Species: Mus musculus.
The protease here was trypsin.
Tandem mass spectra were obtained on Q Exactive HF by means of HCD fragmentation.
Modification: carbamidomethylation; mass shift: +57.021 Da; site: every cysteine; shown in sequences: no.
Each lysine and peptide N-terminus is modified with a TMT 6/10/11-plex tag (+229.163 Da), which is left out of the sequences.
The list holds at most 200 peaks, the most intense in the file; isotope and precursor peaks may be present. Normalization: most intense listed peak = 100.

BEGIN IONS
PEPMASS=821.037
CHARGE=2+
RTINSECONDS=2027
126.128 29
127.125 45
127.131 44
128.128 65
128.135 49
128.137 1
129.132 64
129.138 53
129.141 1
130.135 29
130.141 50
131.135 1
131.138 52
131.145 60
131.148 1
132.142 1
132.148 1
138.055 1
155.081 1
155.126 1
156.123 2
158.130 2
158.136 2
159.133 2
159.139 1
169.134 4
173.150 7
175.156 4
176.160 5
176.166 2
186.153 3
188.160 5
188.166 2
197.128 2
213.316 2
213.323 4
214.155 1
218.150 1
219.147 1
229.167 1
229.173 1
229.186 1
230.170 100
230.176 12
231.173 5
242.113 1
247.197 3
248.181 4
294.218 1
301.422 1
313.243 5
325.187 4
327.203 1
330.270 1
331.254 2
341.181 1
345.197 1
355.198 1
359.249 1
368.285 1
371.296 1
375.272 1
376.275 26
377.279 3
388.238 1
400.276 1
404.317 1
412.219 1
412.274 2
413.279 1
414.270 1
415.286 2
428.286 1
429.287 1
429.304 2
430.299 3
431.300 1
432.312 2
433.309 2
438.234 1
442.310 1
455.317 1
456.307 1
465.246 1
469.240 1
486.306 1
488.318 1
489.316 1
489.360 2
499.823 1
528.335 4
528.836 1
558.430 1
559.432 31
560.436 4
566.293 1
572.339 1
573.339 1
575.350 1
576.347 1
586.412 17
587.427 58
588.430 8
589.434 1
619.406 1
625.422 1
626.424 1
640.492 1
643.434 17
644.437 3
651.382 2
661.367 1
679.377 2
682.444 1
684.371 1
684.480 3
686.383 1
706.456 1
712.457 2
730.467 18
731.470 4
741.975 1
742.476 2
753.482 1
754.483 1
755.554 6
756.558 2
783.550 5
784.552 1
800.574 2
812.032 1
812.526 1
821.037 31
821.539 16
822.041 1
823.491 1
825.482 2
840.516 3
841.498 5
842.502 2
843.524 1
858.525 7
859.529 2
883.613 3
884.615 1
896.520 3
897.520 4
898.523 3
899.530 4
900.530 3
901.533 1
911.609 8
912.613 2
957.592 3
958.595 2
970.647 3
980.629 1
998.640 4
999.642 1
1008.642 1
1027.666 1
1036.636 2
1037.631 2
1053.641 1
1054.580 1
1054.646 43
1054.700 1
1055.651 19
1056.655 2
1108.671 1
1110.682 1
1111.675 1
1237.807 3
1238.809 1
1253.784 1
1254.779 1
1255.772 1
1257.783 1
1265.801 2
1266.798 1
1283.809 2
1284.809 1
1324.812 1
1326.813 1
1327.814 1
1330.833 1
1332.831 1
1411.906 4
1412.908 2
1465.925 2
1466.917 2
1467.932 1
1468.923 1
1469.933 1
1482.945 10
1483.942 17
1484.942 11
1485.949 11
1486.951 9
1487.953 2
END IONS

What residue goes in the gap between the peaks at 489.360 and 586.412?
The gap amounts to 97.052; the matching residue is proline (P) at residue mass 97.053.

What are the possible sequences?
KPVQSGPLK
Estimated confidence: firm, 99%

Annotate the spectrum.
126.128 -> tag reporter; 127.125 -> tag reporter; 127.131 -> tag reporter; 128.128 -> tag reporter; 128.135 -> tag reporter; 128.137 -> tag reporter; 129.132 -> tag reporter; 129.138 -> tag reporter; 129.141 -> tag reporter; 130.135 -> tag reporter; 130.141 -> tag reporter; 131.135 -> tag reporter; 131.138 -> tag reporter; 131.145 -> tag reporter; 131.148 -> tag reporter; 132.142 -> tag reporter isotope; 132.148 -> tag reporter isotope; 155.081 -> int GP; 169.134 -> int PV-CO; 197.128 -> int PV; 230.170 -> intact tag; 231.173 -> intact tag isotope; 242.113 -> int SGP; 325.187 -> int PVQ; 355.198 -> int SGPL; 359.249 -> y1-NH3+; 376.275 -> y1+; 377.279 -> y1+ isotope; 412.219 -> int PVQS; 456.307 -> b4++; 469.240 -> int PVQSG; 489.360 -> y2+; 499.823 -> b5++; 528.335 -> b6++; 528.836 -> b6++ isotope; 559.432 -> a1+; 560.436 -> a1+ isotope; 566.293 -> int PVQSGP; 586.412 -> y3+; 587.427 -> b1+; 588.430 -> b1+ isotope; 589.434 -> b1+ 2nd isotope; 625.422 -> y4-H2O+; 626.424 -> y4-H2O+ isotope; 643.434 -> y4+; 644.437 -> y4+ isotope; 684.480 -> b2+; 712.457 -> y5-H2O+; 730.467 -> y5+; 731.470 -> y5+ isotope; 755.554 -> a3+; 756.558 -> a3+ isotope; 783.550 -> b3+; 784.552 -> b3+ isotope; 812.032 -> precursor-H2O++; 821.037 -> precursor++; 821.539 -> precursor++ isotope; 822.041 -> precursor++ 2nd isotope; 840.516 -> y6-H2O+; 841.498 -> y6-NH3+; 842.502 -> y6-NH3+ isotope; 858.525 -> y6+; 859.529 -> y6+ isotope; 883.613 -> a4+; 884.615 -> a4+ isotope; 911.609 -> b4+; 912.613 -> b4+ isotope; 957.592 -> y7+; 958.595 -> y7+ isotope; 970.647 -> a5+; 980.629 -> b5-H2O+; 998.640 -> b5+; 999.642 -> b5+ isotope; 1036.636 -> y8-H2O+; 1037.631 -> y8-H2O+ isotope; 1054.646 -> y8+; 1055.651 -> y8+ isotope; 1056.655 -> y8+ 2nd isotope; 1237.807 -> a8+; 1238.809 -> a8+ isotope; 1265.801 -> b8+; 1266.798 -> b8+ isotope

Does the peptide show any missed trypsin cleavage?
No missed cleavages.